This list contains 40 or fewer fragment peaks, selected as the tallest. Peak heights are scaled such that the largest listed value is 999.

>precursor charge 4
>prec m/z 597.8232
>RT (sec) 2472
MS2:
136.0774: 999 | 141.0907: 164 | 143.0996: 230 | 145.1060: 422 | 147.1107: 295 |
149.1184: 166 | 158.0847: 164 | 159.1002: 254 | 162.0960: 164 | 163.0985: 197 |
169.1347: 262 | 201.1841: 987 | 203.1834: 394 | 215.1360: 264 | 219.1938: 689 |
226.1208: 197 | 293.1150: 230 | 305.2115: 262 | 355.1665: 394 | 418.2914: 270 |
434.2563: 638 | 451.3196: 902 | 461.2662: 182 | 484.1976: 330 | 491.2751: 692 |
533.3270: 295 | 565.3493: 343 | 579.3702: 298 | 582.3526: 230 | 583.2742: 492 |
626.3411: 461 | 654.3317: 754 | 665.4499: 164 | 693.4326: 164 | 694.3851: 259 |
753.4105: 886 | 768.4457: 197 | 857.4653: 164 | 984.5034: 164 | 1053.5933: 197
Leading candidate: (+304.21)-EGYVPQEEVPVYENK(+304.21)
Probability: 90%
Calculated mass: 2387.2470 Da
Error: +7.0 ppm
Intensity explained: 44%
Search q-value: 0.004
From protein: Partner of Y14 and mago (PYM1, Q9BRP8)
Measured neutral mass: 2387.264 Da
Order taken from the database: P5-V9, P10-V11, Y12-N14
Fragment matches:
mz,ion
136.0774,imm(Y)
305.2115,whole tag
434.2563,b1
451.3196,y1
491.2751,b2
583.2742,int(PQEEV)
626.3411,a3
654.3317,b3
753.4105,b4
857.4653,y4
1053.5933,y6

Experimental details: This one is from Homo sapiens. Cell lysate proteins digested and fractionated (apparently cation exchange, CEX fractions); 85 min LC gradient on a TripleTOF 5600. Sample conditions: strain: Calu-3; material: cells. Enzyme: trypsin. Which instrument? TripleTOF 5600.